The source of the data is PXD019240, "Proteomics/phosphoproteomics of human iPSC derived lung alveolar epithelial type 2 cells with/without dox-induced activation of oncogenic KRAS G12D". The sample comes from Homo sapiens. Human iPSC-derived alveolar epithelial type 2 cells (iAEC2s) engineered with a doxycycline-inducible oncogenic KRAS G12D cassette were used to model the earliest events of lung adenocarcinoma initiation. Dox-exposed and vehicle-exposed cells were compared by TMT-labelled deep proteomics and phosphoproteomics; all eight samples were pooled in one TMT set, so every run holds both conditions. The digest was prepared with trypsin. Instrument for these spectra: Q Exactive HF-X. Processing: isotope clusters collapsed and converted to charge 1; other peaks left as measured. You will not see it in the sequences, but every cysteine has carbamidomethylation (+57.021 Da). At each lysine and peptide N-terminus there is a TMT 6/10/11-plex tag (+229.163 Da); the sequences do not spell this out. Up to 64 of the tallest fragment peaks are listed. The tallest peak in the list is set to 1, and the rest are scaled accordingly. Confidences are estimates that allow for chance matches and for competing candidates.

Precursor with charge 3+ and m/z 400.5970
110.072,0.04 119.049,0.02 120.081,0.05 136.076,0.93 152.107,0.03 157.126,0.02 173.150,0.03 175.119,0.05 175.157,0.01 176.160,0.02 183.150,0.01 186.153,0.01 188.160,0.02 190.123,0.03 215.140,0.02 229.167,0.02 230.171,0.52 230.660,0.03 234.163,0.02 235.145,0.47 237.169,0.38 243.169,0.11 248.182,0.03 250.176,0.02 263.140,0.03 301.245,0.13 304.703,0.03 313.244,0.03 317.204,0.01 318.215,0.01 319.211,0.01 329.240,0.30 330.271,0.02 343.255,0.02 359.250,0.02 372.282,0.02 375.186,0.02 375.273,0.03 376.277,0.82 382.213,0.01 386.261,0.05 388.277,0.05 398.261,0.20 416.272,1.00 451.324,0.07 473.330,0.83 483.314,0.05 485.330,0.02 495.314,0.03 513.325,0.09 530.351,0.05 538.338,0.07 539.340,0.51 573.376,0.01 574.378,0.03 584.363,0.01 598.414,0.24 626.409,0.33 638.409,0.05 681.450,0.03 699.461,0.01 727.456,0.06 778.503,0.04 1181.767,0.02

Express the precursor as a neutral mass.
Using (m/z − 1.00728) × 3, the mass is 1198.769 Da.

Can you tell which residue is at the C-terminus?
K, lysine.

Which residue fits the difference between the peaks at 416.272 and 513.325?
The distance between the peaks is 97.053, which fits the residue mass of proline (P), 97.053.

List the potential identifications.
VSPLTPK (confident, 98%)

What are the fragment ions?
215.140 (LT internal); 230.171 (intact tag); 237.169 (y2++); 301.245 (a1); 329.240 (b1); 359.250 (y1-NH3); 376.277 (y1); 388.277 (a2); 398.261 (b2-H2O); 416.272 (b2); 473.330 (y2); 485.330 (a3); 495.314 (b3-H2O); 513.325 (b3); 574.378 (y3); 598.414 (a4); 626.409 (b4); 699.461 (a5); 727.456 (b5)

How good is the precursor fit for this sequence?
Against the calculated m/z of 400.5970, the error is +0.1 ppm.

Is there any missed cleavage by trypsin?
No missed sites.